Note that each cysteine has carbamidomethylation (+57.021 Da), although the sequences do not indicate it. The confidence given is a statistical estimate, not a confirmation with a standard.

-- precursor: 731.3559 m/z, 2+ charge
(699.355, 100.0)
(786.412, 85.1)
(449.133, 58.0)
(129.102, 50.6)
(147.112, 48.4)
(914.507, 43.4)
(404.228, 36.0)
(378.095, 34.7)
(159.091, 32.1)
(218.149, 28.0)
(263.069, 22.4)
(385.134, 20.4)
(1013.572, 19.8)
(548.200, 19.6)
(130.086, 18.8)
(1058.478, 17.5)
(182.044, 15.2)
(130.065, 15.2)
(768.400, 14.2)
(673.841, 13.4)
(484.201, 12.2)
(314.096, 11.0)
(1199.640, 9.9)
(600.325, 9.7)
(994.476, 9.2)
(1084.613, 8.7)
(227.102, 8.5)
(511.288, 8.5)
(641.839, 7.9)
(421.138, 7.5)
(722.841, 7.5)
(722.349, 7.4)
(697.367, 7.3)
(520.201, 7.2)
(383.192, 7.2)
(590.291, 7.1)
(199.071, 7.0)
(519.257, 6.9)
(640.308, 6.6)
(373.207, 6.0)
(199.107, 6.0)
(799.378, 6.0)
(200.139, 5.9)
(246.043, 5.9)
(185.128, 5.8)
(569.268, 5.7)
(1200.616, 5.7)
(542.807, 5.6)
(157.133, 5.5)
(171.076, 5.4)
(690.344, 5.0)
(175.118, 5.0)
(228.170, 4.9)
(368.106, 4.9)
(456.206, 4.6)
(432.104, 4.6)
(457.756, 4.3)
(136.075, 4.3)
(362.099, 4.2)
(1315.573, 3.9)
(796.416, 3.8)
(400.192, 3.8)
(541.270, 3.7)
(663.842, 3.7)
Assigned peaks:
- p-CH4SO²⁺, 699.355
- y7, 786.412
- b4, 449.133
- y1-H2O, 129.102
- y1, 147.112
- y8, 914.507
- y3, 404.228
- b3, 378.095
- W immonium, 159.091
- y2, 218.149
- b2, 263.069
- b4-CH4SO, 385.134
- y9, 1013.572
- b5, 548.200
- y1-NH3, 130.086
- b10, 1058.478
- y7-H2O, 768.400
- y12²⁺, 673.841
- b5-CH4SO, 484.201
- b3-CH4SO, 314.096
- y11, 1199.640
- y11²⁺, 600.325
- b10-CH4SO, 994.476
- y10, 1084.613
- y12-CH4SO²⁺, 641.839
- a4, 421.138
- p-NH3²⁺, 722.841
- p-H2O²⁺, 722.349
- int(PVAD), 383.192
- y5, 590.291
- b2-CH4SO, 199.071
- y4, 519.257
- int(PVADWA), 640.308
- y2-H2O, 200.139
- int(PVADW), 569.268
- y10²⁺, 542.807
- int(VK), 228.170
- y8²⁺, 457.756
Call: DM(ox)DAVKPVADWAK - confident, 99%
Elemental formula: C64H100N16O21S
Monoisotopic mass: 1460.6970 Da
Observed mass: 1460.697 Da
Residues whose order the peaks leave open: P7-V8

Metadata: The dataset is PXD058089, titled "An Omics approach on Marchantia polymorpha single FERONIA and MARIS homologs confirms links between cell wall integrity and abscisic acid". The sample was taken from Marchantia polymorpha. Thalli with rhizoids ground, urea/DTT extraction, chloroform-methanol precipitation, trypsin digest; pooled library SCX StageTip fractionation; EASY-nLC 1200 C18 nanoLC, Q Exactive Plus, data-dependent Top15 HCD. Conditions of this sample: run type: fraction series; material: thallus with rhizoids; pooled conditions: Tak-1, Tak-2, Mpfer-1, Mpmri-1; extract: strong cation exchange fractionation; fraction: SCX fraction 6. Digestion protease: trypsin. Spectra were recorded on Q Exactive Plus using HCD fragmentation.